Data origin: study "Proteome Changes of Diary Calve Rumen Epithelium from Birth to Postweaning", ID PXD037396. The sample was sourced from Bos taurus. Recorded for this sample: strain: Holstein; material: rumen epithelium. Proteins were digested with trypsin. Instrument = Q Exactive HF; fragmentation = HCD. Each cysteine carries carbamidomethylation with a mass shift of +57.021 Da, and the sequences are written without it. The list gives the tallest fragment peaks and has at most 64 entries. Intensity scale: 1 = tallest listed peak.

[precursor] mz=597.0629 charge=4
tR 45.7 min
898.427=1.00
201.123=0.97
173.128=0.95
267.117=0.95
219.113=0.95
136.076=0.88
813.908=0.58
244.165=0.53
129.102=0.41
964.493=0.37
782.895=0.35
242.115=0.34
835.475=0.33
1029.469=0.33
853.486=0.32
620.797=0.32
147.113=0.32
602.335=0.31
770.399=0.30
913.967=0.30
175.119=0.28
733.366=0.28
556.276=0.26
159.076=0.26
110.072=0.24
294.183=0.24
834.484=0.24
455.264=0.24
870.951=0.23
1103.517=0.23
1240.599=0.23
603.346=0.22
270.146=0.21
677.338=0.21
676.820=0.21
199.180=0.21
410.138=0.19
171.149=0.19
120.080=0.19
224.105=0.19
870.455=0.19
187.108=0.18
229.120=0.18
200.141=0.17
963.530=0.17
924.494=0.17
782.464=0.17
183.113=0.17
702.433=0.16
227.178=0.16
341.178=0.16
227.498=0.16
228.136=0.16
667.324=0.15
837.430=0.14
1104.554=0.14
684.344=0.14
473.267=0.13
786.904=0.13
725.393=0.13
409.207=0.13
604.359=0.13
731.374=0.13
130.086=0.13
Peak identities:
147.11	y1
244.17	y2
455.26	y4
228.14	y4^2
602.34	y5
731.37	y6
1103.52	y9
1240.60	y10
620.80	y10^2
677.34	y11^2
770.40	y13^2
813.91	y14^2
870.46	y15^2
913.97	y16^2
964.49	y17^2
159.08	b2
129.10	y1-H2O
130.09	y1-NH3
242.12	b3-H2O
341.18	b4-H2O
110.07	imm H
120.08	imm F
870.95	y15^2+i
Candidate sequences:
- GTTVVTSLSSVLHDEKEFPNPK (0.99)
Precursor error: +0.1 ppm | Bond coverage: 14 of 21 | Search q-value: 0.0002